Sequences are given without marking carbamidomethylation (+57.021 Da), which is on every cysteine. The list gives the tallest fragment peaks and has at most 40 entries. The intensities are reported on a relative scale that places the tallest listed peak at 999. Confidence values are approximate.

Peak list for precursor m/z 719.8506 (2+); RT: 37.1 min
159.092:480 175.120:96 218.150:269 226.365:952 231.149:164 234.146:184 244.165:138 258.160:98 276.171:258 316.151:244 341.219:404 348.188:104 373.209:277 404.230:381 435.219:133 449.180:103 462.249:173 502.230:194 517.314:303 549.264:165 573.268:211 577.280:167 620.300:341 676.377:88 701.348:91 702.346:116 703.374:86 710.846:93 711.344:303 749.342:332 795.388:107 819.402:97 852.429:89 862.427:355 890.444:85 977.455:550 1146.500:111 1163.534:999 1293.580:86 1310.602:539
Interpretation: KFWDLEANSNSK, probability 0.99
Mods: none; Calculated monoisotopic mass: 1437.6888 Da; Precursor error: -1.5 ppm; Share of listed intensity explained: 60%; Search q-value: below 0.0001; Organism: Homo sapiens; Observed mass: 1437.687 Da; Order taken from the database: S11-K12
Explained peaks: 159.092 -> immonium W, 234.146 -> y2, 258.160 -> b2-H2O, 276.171 -> b2, 348.188 -> y3, 435.219 -> y4, 449.180 -> internal FWD, 462.249 -> b3, 549.264 -> y5, 573.268 -> y10-H2O++, 577.280 -> b4, 620.300 -> y6, 710.846 -> prec-H2O++, 711.344 -> prec-NH3++, 749.342 -> y7, 819.402 -> b6, 862.427 -> y8, 890.444 -> b7, 977.455 -> y9, 1146.500 -> y10-NH3, 1163.534 -> y10, 1293.580 -> y11-NH3, 1310.602 -> y11

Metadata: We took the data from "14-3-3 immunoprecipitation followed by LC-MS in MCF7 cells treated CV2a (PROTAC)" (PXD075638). Sample: Homo sapiens. Protease used: trypsin. Acquisition details: instrument Orbitrap Exploris 480, fragmentation HCD.